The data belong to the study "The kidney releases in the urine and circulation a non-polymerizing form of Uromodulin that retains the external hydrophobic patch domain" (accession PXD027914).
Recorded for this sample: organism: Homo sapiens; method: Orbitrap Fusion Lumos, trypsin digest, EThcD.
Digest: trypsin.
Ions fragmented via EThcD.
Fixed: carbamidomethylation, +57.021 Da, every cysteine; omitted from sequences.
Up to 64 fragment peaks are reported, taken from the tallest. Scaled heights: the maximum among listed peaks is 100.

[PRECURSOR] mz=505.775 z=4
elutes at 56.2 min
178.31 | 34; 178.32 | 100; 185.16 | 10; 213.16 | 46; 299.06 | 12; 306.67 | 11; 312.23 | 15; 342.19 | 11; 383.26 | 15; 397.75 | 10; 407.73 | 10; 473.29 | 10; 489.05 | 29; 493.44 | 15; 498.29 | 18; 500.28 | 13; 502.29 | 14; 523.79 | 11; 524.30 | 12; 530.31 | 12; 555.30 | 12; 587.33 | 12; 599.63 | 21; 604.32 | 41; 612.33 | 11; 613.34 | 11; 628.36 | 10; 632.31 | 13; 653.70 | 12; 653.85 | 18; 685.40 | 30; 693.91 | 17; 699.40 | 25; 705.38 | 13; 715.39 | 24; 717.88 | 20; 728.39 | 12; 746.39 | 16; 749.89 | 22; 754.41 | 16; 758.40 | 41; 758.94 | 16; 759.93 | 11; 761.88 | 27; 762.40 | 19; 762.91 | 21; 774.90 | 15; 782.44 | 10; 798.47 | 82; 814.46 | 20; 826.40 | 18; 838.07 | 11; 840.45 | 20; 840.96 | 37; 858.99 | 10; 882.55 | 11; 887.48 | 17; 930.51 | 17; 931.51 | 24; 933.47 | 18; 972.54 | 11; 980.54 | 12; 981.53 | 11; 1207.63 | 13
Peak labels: 342.19 = z3; 498.29 = z4; 612.33 = z5; 306.67 = z5 2+; 1207.63 = z10; 604.32 = z10 2+; 653.85 = z11 2+; 717.88 = z12 2+; 746.39 = z13 2+; 774.90 = z14 2+; 887.48 = z16 2+; 473.29 = c4; 530.31 = c5; 587.33 = c6; 715.39 = c7; 814.46 = c8; 407.73 = c8 2+; 705.38 = c13 2+; 762.40 = c14 2+; 840.45 = c15 2+; 613.34 = z5+H; 762.91 = c14 2+ 13C; 840.96 = c15 2+ 13C
Proposed sequence: MVKPGGQVFFSTINRNPK, probability 0.99
Calculated monoisotopic mass: 2019.0724 Da
Cleavages seen: 9 of 17
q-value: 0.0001
Precursor neutral mass: 2019.071 Da